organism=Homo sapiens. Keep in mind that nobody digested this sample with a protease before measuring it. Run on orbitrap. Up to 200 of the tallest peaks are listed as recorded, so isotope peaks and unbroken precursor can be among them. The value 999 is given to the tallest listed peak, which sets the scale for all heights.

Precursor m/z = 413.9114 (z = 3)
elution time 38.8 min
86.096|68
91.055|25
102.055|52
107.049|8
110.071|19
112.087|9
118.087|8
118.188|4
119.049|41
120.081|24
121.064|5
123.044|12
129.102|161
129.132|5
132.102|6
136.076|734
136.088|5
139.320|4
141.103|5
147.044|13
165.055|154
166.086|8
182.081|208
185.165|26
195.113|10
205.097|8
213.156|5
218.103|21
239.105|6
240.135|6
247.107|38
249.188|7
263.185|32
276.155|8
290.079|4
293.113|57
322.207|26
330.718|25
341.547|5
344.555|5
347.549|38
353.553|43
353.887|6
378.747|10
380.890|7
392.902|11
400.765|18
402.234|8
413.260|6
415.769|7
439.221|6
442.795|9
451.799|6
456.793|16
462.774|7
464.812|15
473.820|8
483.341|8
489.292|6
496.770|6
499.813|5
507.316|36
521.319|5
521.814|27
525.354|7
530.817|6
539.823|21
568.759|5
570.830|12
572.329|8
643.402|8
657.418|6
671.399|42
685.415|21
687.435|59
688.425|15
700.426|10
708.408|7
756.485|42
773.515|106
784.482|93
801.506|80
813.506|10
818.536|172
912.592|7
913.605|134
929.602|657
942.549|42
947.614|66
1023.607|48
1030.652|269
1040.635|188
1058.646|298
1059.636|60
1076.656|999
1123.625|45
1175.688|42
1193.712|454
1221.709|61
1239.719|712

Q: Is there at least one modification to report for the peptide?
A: No, none.

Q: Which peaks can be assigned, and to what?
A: 182.081 [y1 +Y], 439.221 [y3 +KE], 570.830 [y8 2+], 380.890 [y8 3+], 213.156 [b2 +VL], 263.185 [b4 2+ +RR], 688.425 [b5 +Y], 801.506 [b6 +I], 929.602 [b7 +K], 1058.646 [b8 +E], 293.113 [y2-H2O], 1123.625 [y8-NH3], 671.399 [b5-NH3], 784.482 [b6-NH3], 456.793 [b7-NH3 2+], 1040.635 [b8-H2O], 521.319 [b8-NH3 2+], 185.165 [a2], 773.515 [a6], 1030.652 [a8], 1239.719 [prec], 86.096 [immonium L/I], 102.055 [immonium E], 112.087 [immonium R-NH3], 136.076 [immonium Y]

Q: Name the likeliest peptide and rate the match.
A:
1. VLRRYIKEY (confidence 99%)